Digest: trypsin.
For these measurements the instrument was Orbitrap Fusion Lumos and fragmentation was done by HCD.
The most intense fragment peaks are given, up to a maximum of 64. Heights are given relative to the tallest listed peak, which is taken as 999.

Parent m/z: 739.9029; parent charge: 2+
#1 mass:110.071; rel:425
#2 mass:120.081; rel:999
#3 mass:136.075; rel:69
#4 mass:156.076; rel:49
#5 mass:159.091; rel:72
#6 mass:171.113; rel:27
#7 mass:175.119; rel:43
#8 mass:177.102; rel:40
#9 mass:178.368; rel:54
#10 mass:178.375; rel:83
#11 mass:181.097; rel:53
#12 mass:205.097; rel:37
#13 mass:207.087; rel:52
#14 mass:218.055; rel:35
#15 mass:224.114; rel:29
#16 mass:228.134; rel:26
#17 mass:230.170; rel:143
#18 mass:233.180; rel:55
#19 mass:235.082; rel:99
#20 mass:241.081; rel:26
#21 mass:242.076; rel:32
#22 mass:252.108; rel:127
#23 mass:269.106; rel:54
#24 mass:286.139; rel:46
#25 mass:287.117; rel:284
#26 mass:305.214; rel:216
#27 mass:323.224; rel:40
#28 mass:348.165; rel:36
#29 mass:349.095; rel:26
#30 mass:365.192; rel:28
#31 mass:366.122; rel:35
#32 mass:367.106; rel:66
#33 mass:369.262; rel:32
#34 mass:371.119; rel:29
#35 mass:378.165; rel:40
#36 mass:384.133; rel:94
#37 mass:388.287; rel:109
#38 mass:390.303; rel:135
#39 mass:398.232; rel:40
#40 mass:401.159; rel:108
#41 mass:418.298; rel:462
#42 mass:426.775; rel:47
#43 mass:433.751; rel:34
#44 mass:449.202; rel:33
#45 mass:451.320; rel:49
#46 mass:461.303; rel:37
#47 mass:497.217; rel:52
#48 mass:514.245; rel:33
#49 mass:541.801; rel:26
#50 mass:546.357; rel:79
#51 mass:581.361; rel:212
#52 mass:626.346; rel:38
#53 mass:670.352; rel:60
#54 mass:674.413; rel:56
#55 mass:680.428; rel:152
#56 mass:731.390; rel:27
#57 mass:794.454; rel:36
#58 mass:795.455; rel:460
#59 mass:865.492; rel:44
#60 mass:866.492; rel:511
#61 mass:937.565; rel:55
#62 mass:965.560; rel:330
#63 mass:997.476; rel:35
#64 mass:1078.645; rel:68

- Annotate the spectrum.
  {"287.117": "y2+ +HM", "401.159": "y3+ +N", "514.245": "y4+ +I", "418.298": "b1+ +[TMTpro]-I", "581.361": "b2+ +Y", "680.428": "b3+ +V", "795.455": "b4+ +D", "866.492": "b5+ +A", "965.560": "b6+ +V", "1078.645": "b7+ +I", "269.106": "y2-H2O+", "384.133": "y3-NH3+", "497.217": "y4-NH3+", "390.303": "a1+", "937.565": "a6+", "731.390": "precursor-NH3++", "171.113": "internal AV", "224.114": "internal NH-CO", "228.134": "internal IN", "252.108": "internal NH", "286.139": "internal VDA", "365.192": "internal INH", "378.165": "internal YVD", "449.202": "internal YVDA", "110.071": "immonium H", "136.075": "immonium Y", "305.214": "intact tag"}

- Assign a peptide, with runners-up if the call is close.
  [TMTpro]-IYVDAVINHM
P(correct): 0.99

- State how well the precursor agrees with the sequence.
  We calculate m/z 739.9035, so the error is -0.8 ppm.

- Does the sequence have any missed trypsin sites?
  There are none.